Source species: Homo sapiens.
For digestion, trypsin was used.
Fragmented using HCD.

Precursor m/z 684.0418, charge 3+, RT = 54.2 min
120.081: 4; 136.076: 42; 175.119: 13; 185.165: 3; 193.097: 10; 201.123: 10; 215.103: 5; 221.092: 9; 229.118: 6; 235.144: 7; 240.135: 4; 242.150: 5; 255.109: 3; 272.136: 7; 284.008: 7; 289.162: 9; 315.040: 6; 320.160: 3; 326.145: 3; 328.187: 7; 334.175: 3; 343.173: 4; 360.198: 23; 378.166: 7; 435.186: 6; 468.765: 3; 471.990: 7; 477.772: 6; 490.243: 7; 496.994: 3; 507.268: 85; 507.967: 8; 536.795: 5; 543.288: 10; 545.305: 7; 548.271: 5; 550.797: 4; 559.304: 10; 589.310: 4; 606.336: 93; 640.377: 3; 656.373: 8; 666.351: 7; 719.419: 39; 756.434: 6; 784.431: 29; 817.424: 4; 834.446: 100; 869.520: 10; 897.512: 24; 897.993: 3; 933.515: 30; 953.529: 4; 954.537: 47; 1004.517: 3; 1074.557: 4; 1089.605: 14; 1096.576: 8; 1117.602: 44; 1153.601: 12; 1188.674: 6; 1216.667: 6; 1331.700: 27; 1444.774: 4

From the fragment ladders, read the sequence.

Precursor (3+) at m/z 684.0418: neutral mass 2049.104 Da.

y ions: C-terminus first, starting mass water plus a proton (19.018):
y1 175.119: +156.101 = R
y2 289.162: +114.043 = N
y3 360.198: +71.036 = A
y4 507.268: +147.070 = F
y5 606.336: +99.068 = V
y6 719.419: +113.083 = L/I
y7 834.446: +115.027 = D
y8 933.515: +99.069 = V
y9 1096.576: +163.061 = Y
y10 1153.601: +57.025 = G
Gap from the last y ion to MH+: 896.51 = an unresolved gap

With a proton (1.007) as the starting point, the b ladder from the N-terminus reads:
b? 543.288: +542.281 = an unresolved gap
b? 656.373: +113.085 = L/I
b? 784.431: +128.058 = Q
b? 897.512: +113.081 = L/I
b? 954.537: +57.025 = G
b? 1117.602: +163.065 = Y
b? 1216.667: +99.065 = V
b? 1331.700: +115.033 = D
b? 1444.774: +113.074 = L/I

These singly charged ions give only part of the sequence: {542.281}LQLGYVDLVFANR. L stands for leucine or isoleucine, which have the same mass.

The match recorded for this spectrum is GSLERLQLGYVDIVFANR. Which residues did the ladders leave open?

GSLER weighs 542.281, for the gap of 542.281.
Calculated mass 2049.101 Da; observed 2049.104 Da.

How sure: almost certain
Assignments: 175.119 is y1, 289.162 is y2, 360.198 is y3, 507.268 is y4, 606.336 is y5, 719.419 is y6, 834.446 is y7, 933.515 is y8, 1096.576 is y9, 1153.601 is y10, 953.529 is y16++, 543.288 is b5, 656.373 is b6, 784.431 is b7, 897.512 is b8, 954.537 is b9, 477.772 is b9++, 1117.602 is b10, 559.304 is b10++, 1216.667 is b11, 1331.700 is b12, 666.351 is b12++, 1444.774 is b13, 272.136 is y2-NH3, 343.173 is y3-NH3, 490.243 is y4-NH3, 589.310 is y5-NH3, 817.424 is y7-NH3, 240.135 is b3-H2O, 468.765 is b9-H2O++, 756.434 is a7, 869.520 is a8, 1089.605 is a10, 1188.674 is a11, 193.097 is internal GY-CO, 201.123 is internal SL, 215.103 is internal VD, 221.092 is internal GY, 229.118 is internal DI, 242.150 is internal LQ, 320.160 is internal GYV, 328.187 is internal VDI, 334.175 is internal LGY, 378.166 is internal YVD, 435.186 is internal GYVD, 120.081 is imm F, 136.076 is imm Y